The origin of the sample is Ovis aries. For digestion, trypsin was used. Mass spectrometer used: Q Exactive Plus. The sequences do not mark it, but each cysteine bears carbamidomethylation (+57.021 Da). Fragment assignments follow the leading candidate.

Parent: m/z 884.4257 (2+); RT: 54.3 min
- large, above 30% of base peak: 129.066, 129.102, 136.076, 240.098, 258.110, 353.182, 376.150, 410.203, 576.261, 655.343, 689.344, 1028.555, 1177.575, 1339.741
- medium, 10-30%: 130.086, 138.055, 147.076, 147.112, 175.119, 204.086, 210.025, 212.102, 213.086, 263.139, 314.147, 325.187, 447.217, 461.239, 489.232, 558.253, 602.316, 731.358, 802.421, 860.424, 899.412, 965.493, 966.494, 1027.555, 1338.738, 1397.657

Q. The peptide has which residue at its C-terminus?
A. K, that is, lysine.

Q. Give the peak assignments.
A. 147.112 -> y1 +K | 447.217 -> y4 +EGN | 576.261 -> y5 +E | 689.344 -> y6 +L | 802.421 -> y7 +I | 965.493 -> y8 +Y | 1177.575 -> y10 +PD | 1397.657 -> y12 +GY | 258.110 -> b2 +EQ | 129.102 -> y1-H2O | 130.086 -> y1-NH3 | 558.253 -> y5-H2O | 240.098 -> b2-H2O | 353.182 -> b3-H2O | 410.203 -> b4-H2O | 213.086 -> PD internal | 376.150 -> YPD internal | 489.232 -> PDYI internal | 602.316 -> PDYIL internal | 731.358 -> PDYILE internal | 136.076 -> Imm-Y | 966.494 -> y8 13C

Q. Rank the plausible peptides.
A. EQIGYPDYILEEGNK (prob. 99%)